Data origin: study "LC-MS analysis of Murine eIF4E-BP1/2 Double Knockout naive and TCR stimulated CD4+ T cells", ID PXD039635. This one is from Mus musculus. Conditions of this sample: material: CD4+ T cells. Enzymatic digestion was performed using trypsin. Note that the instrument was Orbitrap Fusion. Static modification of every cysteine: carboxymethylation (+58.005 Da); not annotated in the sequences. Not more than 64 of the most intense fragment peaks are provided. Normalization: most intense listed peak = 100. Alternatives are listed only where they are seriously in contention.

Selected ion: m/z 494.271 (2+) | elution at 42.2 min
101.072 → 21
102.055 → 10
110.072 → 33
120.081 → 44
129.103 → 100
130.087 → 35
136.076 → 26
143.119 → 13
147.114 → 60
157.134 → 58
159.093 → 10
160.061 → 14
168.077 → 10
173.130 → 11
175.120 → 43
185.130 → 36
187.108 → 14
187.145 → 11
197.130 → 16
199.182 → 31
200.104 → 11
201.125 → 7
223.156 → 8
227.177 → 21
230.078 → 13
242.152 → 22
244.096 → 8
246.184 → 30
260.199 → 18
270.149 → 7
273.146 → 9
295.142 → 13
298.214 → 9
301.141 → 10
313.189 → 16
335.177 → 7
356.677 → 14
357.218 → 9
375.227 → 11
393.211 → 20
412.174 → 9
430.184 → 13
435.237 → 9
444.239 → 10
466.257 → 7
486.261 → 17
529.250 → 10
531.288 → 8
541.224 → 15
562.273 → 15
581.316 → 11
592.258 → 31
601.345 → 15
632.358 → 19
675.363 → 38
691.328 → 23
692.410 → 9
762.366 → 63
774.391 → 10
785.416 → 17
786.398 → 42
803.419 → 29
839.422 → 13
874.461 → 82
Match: LAGELEDIK - 99%
Chemical formula: C43H74N10O16; Bonds covered: 6 of 8; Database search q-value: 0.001; Residues the ladder does not order: E4-E6
Interpreted peaks: 102.055 -> imm E, 129.103 -> y1-H2O, 130.087 -> y1-NH3, 147.114 -> y1, 157.134 -> a2, 185.130 -> b2, 242.152 -> b3, 260.199 -> y2, 357.218 -> y3-H2O, 375.227 -> y3, 393.211 -> y7-H2O 2+, 486.261 -> y4-H2O, 785.416 -> y7-H2O, 786.398 -> y7-NH3, 803.419 -> y7, 874.461 -> y8